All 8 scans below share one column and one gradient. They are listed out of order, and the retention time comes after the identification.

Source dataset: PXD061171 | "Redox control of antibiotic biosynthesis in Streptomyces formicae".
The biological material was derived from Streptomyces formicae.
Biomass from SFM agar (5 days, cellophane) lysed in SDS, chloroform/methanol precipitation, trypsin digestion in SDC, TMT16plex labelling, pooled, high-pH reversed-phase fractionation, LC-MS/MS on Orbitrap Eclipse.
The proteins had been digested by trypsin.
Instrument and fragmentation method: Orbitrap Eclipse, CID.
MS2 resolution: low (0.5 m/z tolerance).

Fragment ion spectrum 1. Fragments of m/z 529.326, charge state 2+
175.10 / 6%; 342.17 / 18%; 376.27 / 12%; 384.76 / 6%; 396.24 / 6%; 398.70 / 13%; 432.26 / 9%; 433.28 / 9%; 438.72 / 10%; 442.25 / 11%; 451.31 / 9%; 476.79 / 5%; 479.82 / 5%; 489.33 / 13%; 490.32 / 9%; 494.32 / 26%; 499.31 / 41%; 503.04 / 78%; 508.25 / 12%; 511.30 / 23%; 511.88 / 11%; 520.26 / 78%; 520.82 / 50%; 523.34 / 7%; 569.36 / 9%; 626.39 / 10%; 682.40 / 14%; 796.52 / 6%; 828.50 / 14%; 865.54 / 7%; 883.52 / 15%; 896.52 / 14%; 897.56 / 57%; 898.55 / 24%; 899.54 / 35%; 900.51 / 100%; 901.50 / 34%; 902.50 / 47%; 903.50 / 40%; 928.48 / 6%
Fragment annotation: 175.10 [y1 +R]; 432.26 [y4 +GLS]; 569.36 [y5 +H]; 682.40 [y6 +L]; 376.27 [b1 +(tmtpro)-A]; 489.33 [b2 +L]; 626.39 [b3 +H]; 796.52 [b5 +GL]; 883.52 [b6 +S]; 442.25 [b6²⁺]; 865.54 [b6-H2O]; 342.17 [b4²⁺ or y6²⁺]; 520.26 [prec-H2O²⁺]
Interpretation: (tmtpro)-ALHGLSR (very high, 99%)
Elution time: 43.6 minutes

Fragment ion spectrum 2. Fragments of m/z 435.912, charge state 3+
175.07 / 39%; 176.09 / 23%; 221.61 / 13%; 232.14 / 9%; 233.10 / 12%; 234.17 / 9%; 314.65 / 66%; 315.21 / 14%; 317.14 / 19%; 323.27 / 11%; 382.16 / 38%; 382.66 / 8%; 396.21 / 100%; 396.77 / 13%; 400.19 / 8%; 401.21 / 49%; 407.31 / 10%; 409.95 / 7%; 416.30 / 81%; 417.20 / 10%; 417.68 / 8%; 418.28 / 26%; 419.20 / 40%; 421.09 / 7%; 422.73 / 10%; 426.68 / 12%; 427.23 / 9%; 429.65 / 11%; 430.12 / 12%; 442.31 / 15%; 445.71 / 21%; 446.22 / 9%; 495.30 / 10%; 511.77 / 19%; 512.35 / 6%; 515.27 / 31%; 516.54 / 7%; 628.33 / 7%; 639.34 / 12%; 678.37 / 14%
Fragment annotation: 175.07 [y1 +R]; 317.14 [y3 +AA]; 416.30 [y4 +V]; 515.27 [y5 +V]; 678.37 [y6 +Y]; 442.31 [b1 +(tmtpro)-H]; 221.61 [b1²⁺]; 628.33 [b3 +AD]; 314.65 [b3²⁺]; 396.21 [b4²⁺ +Y]; 445.71 [b5²⁺ +V]; 495.30 [b2-H2O or b6²⁺]; 430.12 [prec-H2O³⁺]; 417.20 [y4 M+1]
Interpretation: (tmtpro)-HADYVVAAR (very high, 99%)
Elution time: 42.4 minutes

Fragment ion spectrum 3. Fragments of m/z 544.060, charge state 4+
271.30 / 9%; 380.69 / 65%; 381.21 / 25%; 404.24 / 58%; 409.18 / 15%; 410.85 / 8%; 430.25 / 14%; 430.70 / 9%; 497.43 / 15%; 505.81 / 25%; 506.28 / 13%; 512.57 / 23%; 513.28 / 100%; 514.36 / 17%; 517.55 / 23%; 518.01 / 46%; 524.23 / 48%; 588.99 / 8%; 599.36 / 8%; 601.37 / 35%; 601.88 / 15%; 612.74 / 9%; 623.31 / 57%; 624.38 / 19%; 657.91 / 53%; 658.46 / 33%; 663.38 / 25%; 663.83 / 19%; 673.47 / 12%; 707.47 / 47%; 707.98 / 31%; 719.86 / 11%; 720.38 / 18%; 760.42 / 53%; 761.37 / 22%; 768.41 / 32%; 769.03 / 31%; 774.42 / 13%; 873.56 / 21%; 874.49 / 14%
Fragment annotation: 409.18 [y3 +AYR]; 524.23 [y4 +D]; 623.31 [y5 +V]; 760.42 [y6 +H]; 430.25 [y7²⁺ +V]; 599.36 [y11²⁺]; 663.38 [y13²⁺ +GA]; 720.38 [y14²⁺ +L]; 768.41 [y15²⁺ +P]; 404.24 [b1 +(tmtpro)-V]; 271.30 [b2²⁺ +H]; 517.55 [b8²⁺]; 601.37 [b10²⁺ +PA]; 657.91 [b11²⁺ +L]; 707.47 [b12²⁺ +V]; 588.99 [b15³⁺ +HVD]; 506.28 [y4-H2O]; 513.28 [a2]; 624.38 [y5 M+1]; 761.37 [y6 M+1]
Interpretation: (tmtpro)-VHPPLGAGPALVHVDAYR (very high, 99%)
Elution time: 67.9 minutes

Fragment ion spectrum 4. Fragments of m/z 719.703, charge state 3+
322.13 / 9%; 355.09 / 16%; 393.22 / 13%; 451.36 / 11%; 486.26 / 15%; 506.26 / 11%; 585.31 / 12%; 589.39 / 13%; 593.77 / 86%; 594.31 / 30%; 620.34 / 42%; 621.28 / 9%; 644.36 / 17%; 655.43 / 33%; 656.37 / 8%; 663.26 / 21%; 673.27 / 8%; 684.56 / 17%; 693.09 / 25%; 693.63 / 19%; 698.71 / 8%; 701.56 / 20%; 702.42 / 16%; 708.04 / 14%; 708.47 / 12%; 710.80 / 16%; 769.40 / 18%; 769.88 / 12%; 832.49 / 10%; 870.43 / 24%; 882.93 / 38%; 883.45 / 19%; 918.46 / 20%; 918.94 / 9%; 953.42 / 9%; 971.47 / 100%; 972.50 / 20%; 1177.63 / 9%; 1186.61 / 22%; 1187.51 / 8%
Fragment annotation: 322.13 [y2 +M(ox)R]; 393.22 [y3 +A]; 506.26 [y4 +L]; 620.34 [y5 +N]; 832.49 [y7 +LV]; 1186.61 [y10 +PEQ]; 593.77 [y10²⁺]; 644.36 [y11²⁺ +T]; 870.43 [b4]; 971.47 [b5 +T]; 663.26 [b8²⁺ +PEQ]; 769.40 [b10²⁺ +LV]; 882.93 [b12²⁺ +NL]; 918.46 [b13²⁺ +A]; 953.42 [b5-H2O]; 621.28 [y5 M+1]; 972.50 [b5 M+1]; 1187.51 [y10 M+1]
Interpretation: (tmtpro)-YDTWTPEQLVNLAM(ox)R (very high, 99%)
Elution time: 93.1 minutes

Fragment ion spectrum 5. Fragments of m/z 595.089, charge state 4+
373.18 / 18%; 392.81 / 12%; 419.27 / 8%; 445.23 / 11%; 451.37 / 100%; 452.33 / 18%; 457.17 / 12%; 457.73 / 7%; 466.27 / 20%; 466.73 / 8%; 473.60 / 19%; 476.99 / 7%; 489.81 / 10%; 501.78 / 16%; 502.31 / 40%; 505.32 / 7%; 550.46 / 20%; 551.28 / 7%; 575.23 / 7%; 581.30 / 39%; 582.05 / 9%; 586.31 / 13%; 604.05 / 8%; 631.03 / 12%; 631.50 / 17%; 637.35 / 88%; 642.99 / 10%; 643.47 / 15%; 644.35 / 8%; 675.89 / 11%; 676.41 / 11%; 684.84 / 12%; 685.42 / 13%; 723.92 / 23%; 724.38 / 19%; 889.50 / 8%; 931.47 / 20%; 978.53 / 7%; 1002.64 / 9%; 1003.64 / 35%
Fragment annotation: 451.37 [y1 +K(tmtpro)]; 550.46 [y2 +V]; 637.35 [y3 +S]; 505.32 [y7²⁺]; 723.92 [y11²⁺]; 419.27 [b1 +(tmtpro)-N]; 684.84 [b10²⁺]; 675.89 [y10²⁺ or b10-H2O²⁺]; 931.47 [b6 or y15²⁺]; 452.33 [y1 M+1]; 551.28 [y2 M+1]
Interpretation: (tmtpro)-NPQTGEPINIPAGFSVK(tmtpro) (very high, 99%)
Elution time: 80.8 minutes

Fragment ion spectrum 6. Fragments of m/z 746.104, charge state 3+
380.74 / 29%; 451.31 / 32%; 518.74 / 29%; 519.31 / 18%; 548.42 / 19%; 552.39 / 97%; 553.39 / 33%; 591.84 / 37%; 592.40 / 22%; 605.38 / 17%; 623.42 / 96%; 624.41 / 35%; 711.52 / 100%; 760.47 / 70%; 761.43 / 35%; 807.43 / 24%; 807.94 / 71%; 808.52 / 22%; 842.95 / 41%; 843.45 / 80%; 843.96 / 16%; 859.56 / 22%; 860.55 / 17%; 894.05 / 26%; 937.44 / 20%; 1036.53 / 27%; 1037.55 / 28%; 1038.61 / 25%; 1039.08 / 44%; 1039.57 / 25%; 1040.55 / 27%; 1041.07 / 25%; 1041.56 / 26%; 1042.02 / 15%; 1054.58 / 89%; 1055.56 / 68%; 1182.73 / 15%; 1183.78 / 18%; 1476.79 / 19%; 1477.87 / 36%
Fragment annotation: 451.31 [y1 +K(tmtpro)]; 552.39 [y2 +T]; 623.42 [y3 +A]; 760.47 [y4 +H]; 380.74 [y4²⁺]; 859.56 [y5 +V]; 1182.73 [y8 +PLL]; 591.84 [y8²⁺]; 1054.58 [b6]; 1476.79 [b10]; 807.94 [b11²⁺ +H]; 843.45 [b12²⁺ +A]; 605.38 [y3-H2O]; 937.44 [b5-H2O]; 1036.53 [b6-H2O]; 1037.55 [b6-NH3]; 553.39 [y2 M+1]; 624.41 [y3 M+1]; 761.43 [y4 M+1]; 1055.56 [b6 M+1]
Interpretation: (tmtpro)-WEYATVPLLVHATK(tmtpro) (very high, 99%)
Elution time: 90.0 minutes

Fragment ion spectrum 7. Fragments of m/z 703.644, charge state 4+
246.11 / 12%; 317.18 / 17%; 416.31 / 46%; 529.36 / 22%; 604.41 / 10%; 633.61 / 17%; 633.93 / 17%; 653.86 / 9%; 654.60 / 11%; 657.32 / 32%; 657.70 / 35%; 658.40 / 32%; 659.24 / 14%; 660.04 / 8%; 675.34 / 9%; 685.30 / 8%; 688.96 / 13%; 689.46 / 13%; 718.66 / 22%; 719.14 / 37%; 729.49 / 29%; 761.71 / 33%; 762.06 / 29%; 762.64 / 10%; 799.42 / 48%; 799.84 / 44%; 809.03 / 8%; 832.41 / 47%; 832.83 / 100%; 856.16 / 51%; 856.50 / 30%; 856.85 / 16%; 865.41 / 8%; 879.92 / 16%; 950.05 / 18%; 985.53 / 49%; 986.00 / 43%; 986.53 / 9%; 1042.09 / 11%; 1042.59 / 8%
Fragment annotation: 246.11 [y2 +AR]; 317.18 [y3 +A]; 416.31 [y4 +V]; 529.36 [y5 +L]; 658.40 [y6 +E]; 729.49 [y7 +A]; 1042.59 [y10 +EAL]; 832.83 [y16²⁺]; 604.41 [b3 +(tmtpro)-VAE]; 675.34 [b4 +A]; 950.05 [b15²⁺]; 985.53 [b16²⁺ +A]; 1042.09 [b17²⁺ +L]; 659.24 [y6 M+1]
Interpretation: (tmtpro)-VAEAPLYVVHVSAEEALAELVAAR (very high, 99%)
Elution time: 110.0 minutes

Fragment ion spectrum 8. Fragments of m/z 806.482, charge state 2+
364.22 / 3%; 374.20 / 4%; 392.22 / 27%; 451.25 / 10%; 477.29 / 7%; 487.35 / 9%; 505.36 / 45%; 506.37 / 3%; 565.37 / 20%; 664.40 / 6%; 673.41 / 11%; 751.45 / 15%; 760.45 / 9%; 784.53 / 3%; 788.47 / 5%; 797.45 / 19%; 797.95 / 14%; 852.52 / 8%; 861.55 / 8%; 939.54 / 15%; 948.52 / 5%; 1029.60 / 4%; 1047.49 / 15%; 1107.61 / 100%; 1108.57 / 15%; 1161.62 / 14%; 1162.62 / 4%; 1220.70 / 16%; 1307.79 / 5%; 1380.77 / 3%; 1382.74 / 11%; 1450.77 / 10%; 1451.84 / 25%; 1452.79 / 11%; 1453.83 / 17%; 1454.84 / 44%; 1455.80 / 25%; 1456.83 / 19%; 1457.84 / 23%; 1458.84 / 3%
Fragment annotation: 451.25 [y1 +K(tmtpro)]; 565.37 [y2 +N]; 664.40 [y3 +V]; 751.45 [y4 +S]; 852.52 [y5 +T]; 939.54 [y6 +S]; 1107.61 [y8 +PA]; 1220.70 [y9 +L]; 392.22 [b1 +(tmtpro)-S]; 505.36 [b2 +L]; 673.41 [b4 +PA]; 760.45 [b5 +S]; 861.55 [b6 +T]; 948.52 [b7 +S]; 1047.49 [b8 +V]; 1161.62 [b9 +N]; 487.35 [b2-H2O]; 1029.60 [b8-H2O]; 364.22 [a1]; 477.29 [a2]; 797.45 [prec-H2O²⁺]; 506.37 [b2 M+1]; 1108.57 [y8 M+1]; 1162.62 [b9 M+1]
Interpretation: (tmtpro)-SLPASTSVNK(tmtpro) (very high, 99%)
Elution time: 55.1 minutes